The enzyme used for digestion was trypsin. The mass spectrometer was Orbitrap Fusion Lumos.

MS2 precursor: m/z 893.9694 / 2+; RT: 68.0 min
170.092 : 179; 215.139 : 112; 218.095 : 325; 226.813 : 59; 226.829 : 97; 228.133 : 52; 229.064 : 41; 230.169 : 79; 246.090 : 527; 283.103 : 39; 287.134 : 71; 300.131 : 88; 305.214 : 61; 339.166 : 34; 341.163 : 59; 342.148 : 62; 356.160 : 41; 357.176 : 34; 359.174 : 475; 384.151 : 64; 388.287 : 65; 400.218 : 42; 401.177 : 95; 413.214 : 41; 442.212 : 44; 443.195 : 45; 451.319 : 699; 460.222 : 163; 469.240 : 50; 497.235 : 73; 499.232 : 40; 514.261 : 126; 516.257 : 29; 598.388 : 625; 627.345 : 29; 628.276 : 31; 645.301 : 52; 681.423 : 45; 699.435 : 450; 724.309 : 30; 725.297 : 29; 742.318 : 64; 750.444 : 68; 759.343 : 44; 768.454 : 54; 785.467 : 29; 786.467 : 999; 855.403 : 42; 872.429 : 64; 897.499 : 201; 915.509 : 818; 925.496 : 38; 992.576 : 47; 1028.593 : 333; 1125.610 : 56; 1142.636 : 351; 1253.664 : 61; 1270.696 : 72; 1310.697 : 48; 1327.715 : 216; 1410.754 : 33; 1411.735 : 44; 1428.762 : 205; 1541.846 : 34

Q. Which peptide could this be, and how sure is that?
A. NMLTGQNLESTFK[TMTpro] 0.99

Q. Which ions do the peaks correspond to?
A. int. LT 215.139, a2 218.095, int. NL 228.133, b2-17 229.064, b2 246.090, int. TGQ 287.134, int. GQN 300.131, cleaved tag 305.214, int. NLE-18 339.166, b3-18 341.163, b3-17 342.148, int. NLE 357.176, b3 359.174, int. LTGQ 400.218, int. TGQN 401.177, int. GQNL 413.214, b4-18 442.212, b4-17 443.195, y1 451.319, b4 460.222, b5-18 499.232, y2 598.388, b6-17 628.276, b6 645.301, y3-18 681.423, y3 699.435, b7-17 742.318, b7 759.343, y4-18 768.454, y4 786.467, b8-17 855.403, b8 872.429, y5-18 897.499, y5 915.509, y6 1028.593, y7-17 1125.610, y7 1142.636, y8-17 1253.664, y8 1270.696, y9-17 1310.697, y9 1327.715, y10-18 1410.754, y10-17 1411.735, y10 1428.762, y11 1541.846

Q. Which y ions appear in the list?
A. y1, y2, y3, y4, y5, y6, y7, y8, y9, y10 and y11.